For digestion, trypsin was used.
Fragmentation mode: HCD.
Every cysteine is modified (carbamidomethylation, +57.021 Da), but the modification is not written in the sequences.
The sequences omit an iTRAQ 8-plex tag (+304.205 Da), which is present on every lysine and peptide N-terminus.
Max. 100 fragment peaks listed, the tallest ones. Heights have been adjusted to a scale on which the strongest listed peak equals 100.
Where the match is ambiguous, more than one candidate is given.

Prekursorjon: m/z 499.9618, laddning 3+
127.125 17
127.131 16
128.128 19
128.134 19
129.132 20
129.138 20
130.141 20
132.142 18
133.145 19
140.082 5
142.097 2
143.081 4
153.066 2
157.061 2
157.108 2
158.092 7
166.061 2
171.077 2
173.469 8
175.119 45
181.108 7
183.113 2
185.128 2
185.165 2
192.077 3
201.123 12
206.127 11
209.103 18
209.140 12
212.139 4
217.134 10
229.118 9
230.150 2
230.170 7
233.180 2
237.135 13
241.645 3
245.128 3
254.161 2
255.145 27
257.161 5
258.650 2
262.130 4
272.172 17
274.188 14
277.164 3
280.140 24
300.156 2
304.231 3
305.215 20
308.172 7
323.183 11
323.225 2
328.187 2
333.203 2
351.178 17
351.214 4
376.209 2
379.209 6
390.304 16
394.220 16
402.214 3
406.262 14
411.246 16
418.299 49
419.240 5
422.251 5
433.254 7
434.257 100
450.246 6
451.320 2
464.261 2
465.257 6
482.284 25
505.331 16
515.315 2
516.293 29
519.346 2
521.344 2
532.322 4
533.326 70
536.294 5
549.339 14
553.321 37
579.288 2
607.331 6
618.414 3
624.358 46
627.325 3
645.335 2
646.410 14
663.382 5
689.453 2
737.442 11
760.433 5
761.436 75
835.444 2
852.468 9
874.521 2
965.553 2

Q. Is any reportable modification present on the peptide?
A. Negative.

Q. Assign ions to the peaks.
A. b1+ = 434.257, b4+ = 761.436, b2+ = 533.326, y6+ = 624.358, y1+ = 175.119, y5+ = 553.321, y4+ = 482.284, internal AAH = 280.140, intact tag = 305.215, internal AH = 209.103, internal AAAH = 351.178, a2+ = 505.331, y3+ = 411.246, y3-NH3+ = 394.220, a1+ = 406.262, b3+ = 646.410, y2+ = 274.188, internal HV = 237.135, internal LD-CO = 201.123, internal HV-CO = 209.140, y3++ = 206.127, y7+ = 737.442, internal LD = 229.118, y8+ = 852.468, y1-NH3+ = 158.092, internal AHV = 308.172, internal AH-CO = 181.108, y4-NH3+ = 465.257, y6-NH3+ = 607.331, internal AAHV = 379.209, y2-NH3+ = 257.161, y5-NH3+ = 536.294, internal AA = 143.081, y4++ = 241.645, y5++ = 277.164, a3+ = 618.414, b2-H2O+ = 515.315, internal VLD = 328.187, internal IA = 185.128, y8-NH3+ = 835.444, b5+ = 874.521, internal DIA = 300.156, y1-H2O+ = 157.108, y9+ = 965.553

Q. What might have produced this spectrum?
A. EVLDIAAAHVR (secure)

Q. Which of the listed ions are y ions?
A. y1, y2, y3, y4, y5, y6, y7, y8 and y9.

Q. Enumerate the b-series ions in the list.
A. b1, b2, b3, b4 and b5.

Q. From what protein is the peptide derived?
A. Methionine aminopeptidase 1 (MAP1, Q01662), residues 147 to 157.

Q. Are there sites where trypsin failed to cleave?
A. None.